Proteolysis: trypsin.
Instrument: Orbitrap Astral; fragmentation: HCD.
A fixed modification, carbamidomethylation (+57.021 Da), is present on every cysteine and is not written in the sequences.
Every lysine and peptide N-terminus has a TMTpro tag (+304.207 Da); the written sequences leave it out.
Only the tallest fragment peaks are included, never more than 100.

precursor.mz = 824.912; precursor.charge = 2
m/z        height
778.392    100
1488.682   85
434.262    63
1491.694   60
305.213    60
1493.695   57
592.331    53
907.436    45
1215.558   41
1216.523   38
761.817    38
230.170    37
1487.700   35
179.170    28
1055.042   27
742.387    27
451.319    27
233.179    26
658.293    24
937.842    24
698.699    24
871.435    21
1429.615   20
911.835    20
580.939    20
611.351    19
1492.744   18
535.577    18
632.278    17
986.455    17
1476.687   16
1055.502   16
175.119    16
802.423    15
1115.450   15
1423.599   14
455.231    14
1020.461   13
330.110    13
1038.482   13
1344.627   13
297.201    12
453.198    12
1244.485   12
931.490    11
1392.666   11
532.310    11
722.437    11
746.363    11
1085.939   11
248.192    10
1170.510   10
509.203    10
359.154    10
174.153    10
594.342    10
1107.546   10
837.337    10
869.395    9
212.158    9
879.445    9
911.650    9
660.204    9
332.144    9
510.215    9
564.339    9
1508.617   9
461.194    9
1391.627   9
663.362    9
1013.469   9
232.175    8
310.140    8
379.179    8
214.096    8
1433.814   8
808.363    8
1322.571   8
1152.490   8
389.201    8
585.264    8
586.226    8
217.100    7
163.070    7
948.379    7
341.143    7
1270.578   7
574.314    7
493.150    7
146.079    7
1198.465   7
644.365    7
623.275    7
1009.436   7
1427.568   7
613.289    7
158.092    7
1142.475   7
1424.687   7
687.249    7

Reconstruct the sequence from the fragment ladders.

The precursor at m/z 824.912, charge 2+, has a neutral mass of 1647.809 Da.

Starting from water plus a proton (19.018), the y series reads from the C-terminus:
y1 451.319: +432.301 = K(+304.21)
y2 611.351: +160.032 = C(+57.02)
y3 742.387: +131.036 = M
y4 871.435: +129.048 = E
y5 986.455: +115.020 = D
y 1215.558: +229.103 = a gap, perhaps Q + T
Beyond the last y ion, up to the whole peptide (MH+): 433.26 = E with the terminal +304.21

With a proton (1.007) as the starting point, the b ladder from the N-terminus reads:
b1 434.262: +433.255 = E with the terminal +304.21
b3 592.331: +158.069 = a gap, perhaps A + S, or G + T
b4 663.362: +71.031 = A
b5 778.392: +115.030 = D
b6 907.436: +129.044 = E
b7 1038.482: +131.046 = M
From the final b ion to the whole peptide (MH+ minus water): 592.32 = a gap, perhaps C(+57.02) + K(+304.21)

Together the steps give E{158.069}ADEMCK, with each open stretch written as its mass.

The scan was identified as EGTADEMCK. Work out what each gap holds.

GT accounts for the 158.069 gap (calc. 158.069).
Total: 1647.809 Da calculated, 1647.809 Da from the precursor.

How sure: secure, 99%
Peak annotations: 305.213 -> whole tag | 434.262 -> b1 | 451.319 -> y1 | 564.339 -> a3 | 574.314 -> b3-18 | 592.331 -> b3 | 611.351 -> y2 | 663.362 -> b4 | 742.387 -> y3 | 778.392 -> b5 | 871.435 -> y4 | 907.436 -> b6 | 986.455 -> y5 | 1020.461 -> b7-18 | 1038.482 -> b7 | 1215.558 -> y8